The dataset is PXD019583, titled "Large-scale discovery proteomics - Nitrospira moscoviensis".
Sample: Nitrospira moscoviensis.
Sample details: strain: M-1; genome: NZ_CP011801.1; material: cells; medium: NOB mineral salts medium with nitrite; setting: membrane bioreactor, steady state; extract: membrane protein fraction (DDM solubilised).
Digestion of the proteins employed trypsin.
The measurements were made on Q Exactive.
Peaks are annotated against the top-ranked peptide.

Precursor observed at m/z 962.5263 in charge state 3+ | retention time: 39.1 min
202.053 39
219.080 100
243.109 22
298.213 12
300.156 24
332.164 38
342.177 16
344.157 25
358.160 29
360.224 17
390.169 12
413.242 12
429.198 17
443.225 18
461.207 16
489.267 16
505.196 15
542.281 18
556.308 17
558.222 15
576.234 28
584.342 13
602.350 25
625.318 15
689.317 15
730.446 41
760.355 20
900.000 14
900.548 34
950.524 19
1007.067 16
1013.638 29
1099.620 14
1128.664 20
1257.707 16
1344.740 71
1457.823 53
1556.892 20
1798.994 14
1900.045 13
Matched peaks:
- 360.224: y3
- 489.267: y4
- 602.350: y5
- 730.446: y6
- 900.548: y8
- 1013.638: y9
- 1128.664: y10
- 1257.707: y11
- 1344.740: y12
- 1457.823: y13
- 1556.892: y14
- 1798.994: y17
- 900.000: y17(2+)
- 1900.045: y18
- 950.524: y18(2+)
- 1007.067: y19(2+)
- 219.080: b2
- 332.164: b3
- 461.207: b4
- 576.234: b5
- 689.317: b6
- 760.355: b7
- 584.342: y5-18
- 558.222: b5-18
- 625.318: b6-64
- 243.109: GGQ internal
- 298.213: IAI internal
- 300.156: DIA internal
- 342.177: GGQV internal
- 344.157: TGGQ internal
- 358.160: LED internal
- 390.169: M[+15.9949]LE internal
- 413.242: DIAI internal
- 429.198: EDIA internal
- 505.196: M[+15.9949]LED internal
Potential peptides:
* AM[+15.9949]LEDIAILTGGQVISEDLGIKLENVK (confident)
Elemental formula: C126H217N31O43S | Intensity explained: 89% | Bonds covered: 20 of 26 | Taxon: Nitrospira moscoviensis | Neutral mass: 2884.557 Da | Order not shown by the fragments: A1-M2, G11-Q13, G20-I21, N25-K27